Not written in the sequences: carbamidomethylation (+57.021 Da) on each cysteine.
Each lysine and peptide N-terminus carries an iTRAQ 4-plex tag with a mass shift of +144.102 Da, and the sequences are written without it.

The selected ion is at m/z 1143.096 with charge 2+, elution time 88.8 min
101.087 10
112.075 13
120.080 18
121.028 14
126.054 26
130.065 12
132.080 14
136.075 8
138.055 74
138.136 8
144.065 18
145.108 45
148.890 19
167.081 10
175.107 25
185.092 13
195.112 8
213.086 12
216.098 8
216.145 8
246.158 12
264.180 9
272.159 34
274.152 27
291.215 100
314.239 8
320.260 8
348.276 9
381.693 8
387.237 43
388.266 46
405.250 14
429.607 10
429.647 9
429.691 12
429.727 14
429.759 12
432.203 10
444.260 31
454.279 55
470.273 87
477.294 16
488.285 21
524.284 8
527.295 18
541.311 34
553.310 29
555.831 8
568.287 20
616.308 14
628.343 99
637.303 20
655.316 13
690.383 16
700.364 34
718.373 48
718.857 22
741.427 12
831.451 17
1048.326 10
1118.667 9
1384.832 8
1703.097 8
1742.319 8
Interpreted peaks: y1 +K at 291.215; y2 +Y at 454.279; y3 +S at 541.311; y4 +S at 628.343; y5 +I at 741.427; b1 +E at 274.152; b2 +L at 387.237; b3 +T at 488.285; b5 +TE at 718.373; b6 +I at 831.451; y3-NH3 at 524.284; y11-H2O++ at 718.857; b3-H2O at 470.273; b5-H2O at 700.364; a1 at 246.158; a5 at 690.383; imm(Y) at 136.075; intact tag at 145.108
Top candidate: ELTTEIDNNIEQISSYK - 99%
Calculated mass: 2284.1678 Da
Explained intensity: 49%
Organism: Homo sapiens
Stretches of unproven order: T4-E5, D7-Q12

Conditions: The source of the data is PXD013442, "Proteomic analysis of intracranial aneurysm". Sample organism: Homo sapiens. Protein digestion was performed with trypsin. Spectra were recorded on LTQ Orbitrap using HCD fragmentation.